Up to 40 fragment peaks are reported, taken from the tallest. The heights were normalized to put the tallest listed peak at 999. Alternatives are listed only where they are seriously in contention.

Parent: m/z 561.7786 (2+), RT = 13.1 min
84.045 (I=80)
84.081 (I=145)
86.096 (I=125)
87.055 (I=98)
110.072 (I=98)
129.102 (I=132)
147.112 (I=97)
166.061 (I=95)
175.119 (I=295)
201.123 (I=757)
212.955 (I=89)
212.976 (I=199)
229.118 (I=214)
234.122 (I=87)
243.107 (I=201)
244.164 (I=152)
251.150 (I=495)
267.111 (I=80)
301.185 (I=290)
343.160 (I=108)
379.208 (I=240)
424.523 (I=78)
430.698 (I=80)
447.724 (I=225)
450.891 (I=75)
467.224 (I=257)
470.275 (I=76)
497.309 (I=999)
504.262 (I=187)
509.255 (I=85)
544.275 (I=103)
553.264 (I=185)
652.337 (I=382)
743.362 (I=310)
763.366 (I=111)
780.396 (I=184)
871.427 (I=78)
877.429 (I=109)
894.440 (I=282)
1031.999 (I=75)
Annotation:
y_1	175.12
y_3	467.22
y_5	652.34
y_6	780.40
y_7	894.44
y_7 2+	447.72
y_8 2+	504.26
b_2	229.12
b_3	343.16
y_6-NH3	763.37
a_2	201.12
precursor-NH3 2+	553.26
internal-NQ	243.11
imm. E-H2O	84.05
imm. K-NH3	84.08
imm. L/I	86.10
imm. N	87.06
Candidate peptides:
- DLNQGKYER	99%
PTMs: none | Formula: C47H75N15O17 | Monoisotopic mass: 1121.5465 Da | Precursor mass error: -3.5 ppm | Cleavages seen: 6 of 8 | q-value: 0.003 | Protein match: ATP binding cassette subfamily D member 3 (ABCD3, A0A3Q1LG95) | Position in protein: 400-408 | Protein's organism: Bos taurus | Order not shown by the fragments: G5-K6, Y7-E8

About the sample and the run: The analysed material came from Bos taurus. Conditions of this sample: strain: German Holstein; material: kidney cortex and medulla; medium: total mixed ration, 15% crude protein. Digestion of the proteins employed trypsin. Tandem mass spectra were obtained on Q Exactive HF.